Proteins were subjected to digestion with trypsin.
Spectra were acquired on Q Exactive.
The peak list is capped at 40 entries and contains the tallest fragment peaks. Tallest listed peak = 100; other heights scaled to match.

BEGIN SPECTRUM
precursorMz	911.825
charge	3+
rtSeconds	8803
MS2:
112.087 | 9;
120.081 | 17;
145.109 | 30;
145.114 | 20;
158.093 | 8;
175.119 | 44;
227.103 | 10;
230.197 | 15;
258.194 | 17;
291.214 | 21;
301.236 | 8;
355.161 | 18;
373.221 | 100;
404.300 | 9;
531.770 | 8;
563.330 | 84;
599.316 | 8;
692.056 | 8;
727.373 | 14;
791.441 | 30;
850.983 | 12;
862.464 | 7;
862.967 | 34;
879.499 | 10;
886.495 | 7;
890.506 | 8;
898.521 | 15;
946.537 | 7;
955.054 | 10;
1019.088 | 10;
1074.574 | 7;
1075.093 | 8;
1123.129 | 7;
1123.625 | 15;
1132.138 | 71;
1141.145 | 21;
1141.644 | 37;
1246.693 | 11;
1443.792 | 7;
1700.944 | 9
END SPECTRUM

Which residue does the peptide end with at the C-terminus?
R, that is, arginine.

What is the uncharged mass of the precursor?
It comes to 2732.453 Da, via (m/z − 1.00728) × 3.

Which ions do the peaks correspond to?
y1 +R at 175.119 | y5 at 563.330 | y7 +LD at 791.441 | b1 +[+144.1021]-L at 258.194 | b2 +D at 373.221 | b4 +PE at 599.316 | b5 +Q at 727.373 | y1-NH3 at 158.093 | y15-H3PO4 2+ at 898.521 | y16-H3PO4 2+ at 955.054 | y17-H3PO4 2+ at 1019.088 | y19-H3PO4 2+ at 1132.138 | a1 at 230.197 | int PE at 227.103 | int PEQ at 355.161 | imm. R-NH3 at 112.087 | imm. F at 120.081 | intact tag at 145.109

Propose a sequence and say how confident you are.
- [+144.1021]-LDPEQLPVRPK[+144.1021]S[+79.9663]VDLDAFVAR - 0.99